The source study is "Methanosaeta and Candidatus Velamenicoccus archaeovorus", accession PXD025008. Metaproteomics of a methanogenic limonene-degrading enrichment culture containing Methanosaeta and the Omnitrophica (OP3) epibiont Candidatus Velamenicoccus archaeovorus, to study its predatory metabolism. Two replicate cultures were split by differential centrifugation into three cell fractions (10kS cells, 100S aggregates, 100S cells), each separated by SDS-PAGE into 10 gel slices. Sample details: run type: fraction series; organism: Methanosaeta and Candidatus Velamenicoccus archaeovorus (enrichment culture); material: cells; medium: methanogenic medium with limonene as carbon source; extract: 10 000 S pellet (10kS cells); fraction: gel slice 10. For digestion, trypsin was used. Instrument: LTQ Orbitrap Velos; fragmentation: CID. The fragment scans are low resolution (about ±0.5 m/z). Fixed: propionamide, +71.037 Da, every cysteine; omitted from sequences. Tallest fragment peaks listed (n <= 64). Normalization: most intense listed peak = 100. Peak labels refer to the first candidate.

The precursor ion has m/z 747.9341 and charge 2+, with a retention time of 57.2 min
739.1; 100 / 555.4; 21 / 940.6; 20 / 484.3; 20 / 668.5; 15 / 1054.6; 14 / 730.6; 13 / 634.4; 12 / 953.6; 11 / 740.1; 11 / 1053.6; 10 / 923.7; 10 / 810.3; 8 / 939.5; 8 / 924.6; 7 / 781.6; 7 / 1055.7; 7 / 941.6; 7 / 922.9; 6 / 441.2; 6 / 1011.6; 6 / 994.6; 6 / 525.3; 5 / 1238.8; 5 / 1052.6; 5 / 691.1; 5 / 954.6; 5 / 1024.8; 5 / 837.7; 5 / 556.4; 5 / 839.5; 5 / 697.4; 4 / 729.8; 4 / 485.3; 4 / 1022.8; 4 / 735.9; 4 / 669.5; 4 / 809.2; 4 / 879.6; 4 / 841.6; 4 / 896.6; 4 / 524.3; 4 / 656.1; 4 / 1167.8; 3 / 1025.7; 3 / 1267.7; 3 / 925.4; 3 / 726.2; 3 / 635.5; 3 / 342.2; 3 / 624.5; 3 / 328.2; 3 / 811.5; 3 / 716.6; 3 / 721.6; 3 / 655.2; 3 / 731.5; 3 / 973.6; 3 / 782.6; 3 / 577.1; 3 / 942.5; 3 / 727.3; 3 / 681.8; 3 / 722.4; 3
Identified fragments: {"328.2": "b(3)", "441.2": "b(4)", "484.3": "y(4)", "485.3": "y(4) 13C", "524.3": "b(5)-H2O", "525.3": "b(5)-NH3", "555.4": "y(5)", "556.4": "y(5) 13C", "668.5": "y(6)", "669.5": "y(6) 13C", "697.4": "b(7)-NH3", "739.1": "parent-H2O(2+)", "781.6": "y(7)", "782.6": "y(7) 13C", "810.3": "b(8)-NH3", "811.5": "b(8)-NH3 13C", "879.6": "y(8)-NH3", "896.6": "y(8)", "940.6": "b(9)", "941.6": "b(9) 13C", "953.6": "y(9)", "954.6": "y(9) 13C", "994.6": "b(10)-NH3", "1011.6": "b(10)", "1054.6": "y(10)", "1055.7": "y(10) 13C", "1167.8": "y(11)", "1238.8": "y(12)"}
Interpretation: QQALTGDIIAPLVR - 99%
PTMs: none
Molecular formula: C66H115N19O20
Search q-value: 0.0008
Neutral mass: 1493.854 Da